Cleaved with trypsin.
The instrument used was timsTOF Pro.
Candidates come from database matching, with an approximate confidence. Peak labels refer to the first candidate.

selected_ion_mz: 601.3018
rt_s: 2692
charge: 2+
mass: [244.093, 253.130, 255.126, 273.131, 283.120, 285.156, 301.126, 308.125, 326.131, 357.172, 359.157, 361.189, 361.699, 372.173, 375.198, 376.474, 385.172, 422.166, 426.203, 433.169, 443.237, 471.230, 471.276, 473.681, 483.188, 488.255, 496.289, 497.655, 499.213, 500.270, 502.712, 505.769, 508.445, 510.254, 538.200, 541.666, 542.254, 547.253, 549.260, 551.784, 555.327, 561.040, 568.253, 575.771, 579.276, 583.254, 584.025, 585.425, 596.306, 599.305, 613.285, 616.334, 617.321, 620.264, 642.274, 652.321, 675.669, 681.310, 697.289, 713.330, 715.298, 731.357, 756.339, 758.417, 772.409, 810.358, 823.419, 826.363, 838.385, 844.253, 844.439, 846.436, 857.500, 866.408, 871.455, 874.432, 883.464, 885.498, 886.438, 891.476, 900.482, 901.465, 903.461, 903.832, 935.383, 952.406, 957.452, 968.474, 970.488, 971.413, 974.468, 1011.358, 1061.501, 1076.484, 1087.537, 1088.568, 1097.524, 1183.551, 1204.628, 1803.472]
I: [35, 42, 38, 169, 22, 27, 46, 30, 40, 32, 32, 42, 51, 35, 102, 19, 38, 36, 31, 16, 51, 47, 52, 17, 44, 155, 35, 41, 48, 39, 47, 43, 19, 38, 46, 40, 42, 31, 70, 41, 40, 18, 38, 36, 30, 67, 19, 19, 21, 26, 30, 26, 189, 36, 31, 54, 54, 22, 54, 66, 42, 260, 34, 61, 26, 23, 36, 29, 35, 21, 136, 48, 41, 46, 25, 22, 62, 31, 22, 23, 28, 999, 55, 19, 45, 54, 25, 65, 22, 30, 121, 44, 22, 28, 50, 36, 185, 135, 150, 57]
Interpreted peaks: {"375.198": "y3", "617.321": "y5", "731.357": "y6", "844.439": "y7", "901.465": "y8", "1087.537": "y9", "301.126": "b2", "471.230": "b4", "599.305": "y5-18", "357.172": "y6-18^2", "883.464": "y8-18", "283.120": "b2-18", "568.253": "b5-17", "697.289": "b6-17", "810.358": "b7-17", "273.131": "a2", "443.237": "a4"}
Peptide candidates:
#1 NWGLNELNNK (confidence 99%)
Molecular formula: C52H80N16O17
Theoretical neutral mass: 1200.5887 Da
Error: +0.3 ppm
Cleavages seen: 6 of 9
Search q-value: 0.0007
Neutral mass: 1200.589 Da